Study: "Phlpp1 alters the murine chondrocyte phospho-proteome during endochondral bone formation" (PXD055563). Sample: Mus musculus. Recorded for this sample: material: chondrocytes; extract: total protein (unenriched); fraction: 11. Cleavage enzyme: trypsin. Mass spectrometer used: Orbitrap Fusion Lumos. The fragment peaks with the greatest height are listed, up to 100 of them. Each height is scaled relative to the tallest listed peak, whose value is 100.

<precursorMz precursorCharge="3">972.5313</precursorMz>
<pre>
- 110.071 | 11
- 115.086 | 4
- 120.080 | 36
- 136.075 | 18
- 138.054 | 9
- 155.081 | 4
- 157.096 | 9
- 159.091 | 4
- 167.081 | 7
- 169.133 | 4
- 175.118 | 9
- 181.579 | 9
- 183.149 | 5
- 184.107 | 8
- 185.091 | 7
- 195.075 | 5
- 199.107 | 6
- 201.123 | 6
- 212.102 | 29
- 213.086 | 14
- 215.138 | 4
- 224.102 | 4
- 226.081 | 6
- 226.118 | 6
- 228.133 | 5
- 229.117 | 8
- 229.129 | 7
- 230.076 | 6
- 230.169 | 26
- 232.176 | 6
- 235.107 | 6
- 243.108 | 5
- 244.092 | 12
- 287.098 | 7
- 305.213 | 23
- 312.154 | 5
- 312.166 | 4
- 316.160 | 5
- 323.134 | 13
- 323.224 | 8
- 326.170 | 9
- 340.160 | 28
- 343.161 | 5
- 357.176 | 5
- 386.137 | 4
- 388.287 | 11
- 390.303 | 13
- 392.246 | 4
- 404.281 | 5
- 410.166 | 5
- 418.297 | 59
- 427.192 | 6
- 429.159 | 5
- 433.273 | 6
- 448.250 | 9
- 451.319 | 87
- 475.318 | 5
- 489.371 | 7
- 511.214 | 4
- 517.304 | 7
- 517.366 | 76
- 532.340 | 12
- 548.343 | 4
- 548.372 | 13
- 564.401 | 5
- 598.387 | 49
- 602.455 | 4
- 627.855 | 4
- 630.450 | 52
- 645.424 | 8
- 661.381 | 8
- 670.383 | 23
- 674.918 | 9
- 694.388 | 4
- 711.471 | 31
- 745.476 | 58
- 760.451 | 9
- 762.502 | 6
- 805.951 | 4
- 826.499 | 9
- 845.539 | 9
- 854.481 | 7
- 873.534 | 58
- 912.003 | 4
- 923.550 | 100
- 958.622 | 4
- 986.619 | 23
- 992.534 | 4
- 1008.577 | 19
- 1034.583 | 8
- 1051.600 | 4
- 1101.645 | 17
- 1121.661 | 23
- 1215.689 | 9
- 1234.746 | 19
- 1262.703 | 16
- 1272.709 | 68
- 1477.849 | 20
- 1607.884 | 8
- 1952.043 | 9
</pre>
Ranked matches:
* [TMTpro]-LVIDQIDNGFFSPNQPDLFK[TMTpro] 99%
Theoretical neutral mass: 2914.5726 Da
Matched intensity: 69%
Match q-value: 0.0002
Taxon: Mus musculus
Fragment assignments: 451.319: y1 | 598.387: y2 | 711.471: y3 | 826.499: y4 | 923.550: y5 | 1051.600: y6 | 1262.703: y8 | 418.297: b1 | 517.366: b2 | 630.450: b3 | 745.476: b4 | 873.534: b5 | 986.619: b6 | 1101.645: b7 | 1215.689: b8 | 1272.709: b9 | 1034.583: y6-NH3 | 517.304: y6-H2O 2+ | 390.303: a1 | 489.371: a2 | 602.455: a3 | 845.539: a5 | 958.622: a6 | 157.096: int. SP-CO | 167.081: int. SP-H2O | 184.107: int. PN-CO | 185.091: int. SP | 201.123: int. ID-CO | 212.102: int. PN | 213.086: int. PD | 226.118: int. QP | 229.117: int. ID | 230.076: int. DN | 235.107: int. FS | 243.108: int. NQ | 244.092: int. DQ | 287.098: int. DNG | 326.170: int. PDL | 340.160: int. PNQ | 343.161: int. IDN | 357.176: int. IDQ | 427.192: int. SPNQ | 120.080: Imm-F | 305.213: tag ion